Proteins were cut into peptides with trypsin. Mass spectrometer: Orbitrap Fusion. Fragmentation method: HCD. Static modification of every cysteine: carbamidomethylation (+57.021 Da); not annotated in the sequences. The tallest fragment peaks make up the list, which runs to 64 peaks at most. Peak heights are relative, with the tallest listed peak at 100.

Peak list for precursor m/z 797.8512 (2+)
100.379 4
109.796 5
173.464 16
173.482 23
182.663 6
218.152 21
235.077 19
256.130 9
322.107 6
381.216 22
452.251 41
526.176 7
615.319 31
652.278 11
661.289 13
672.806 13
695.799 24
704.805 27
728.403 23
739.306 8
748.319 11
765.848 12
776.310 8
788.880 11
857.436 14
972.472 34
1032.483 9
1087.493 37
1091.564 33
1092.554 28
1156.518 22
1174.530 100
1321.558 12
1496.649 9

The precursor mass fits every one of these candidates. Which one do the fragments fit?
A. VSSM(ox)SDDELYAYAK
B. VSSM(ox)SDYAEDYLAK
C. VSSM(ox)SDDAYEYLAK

Candidate A: VSSM(ox)SDDELYAYAK. Looking at matched b and y ions, we get 13 for A, 8 for B and 9 for C.

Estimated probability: 99%
What each peak is: 218.152 -> y2, 235.077 -> int(SM(ox)), 256.130 -> b3-H2O, 322.107 -> int(SSM(ox)), 381.216 -> y3, 452.251 -> y4, 615.319 -> y5, 652.278 -> y11-H2O++, 661.289 -> y11++, 672.806 -> y12-CH4SO++, 695.799 -> y12-H2O++, 704.805 -> y12++, 728.403 -> y6, 739.306 -> y13-H2O++, 748.319 -> y13++, 857.436 -> y7, 972.472 -> y8, 1087.493 -> y9, 1156.518 -> y10-H2O, 1174.530 -> y10, 1321.558 -> y11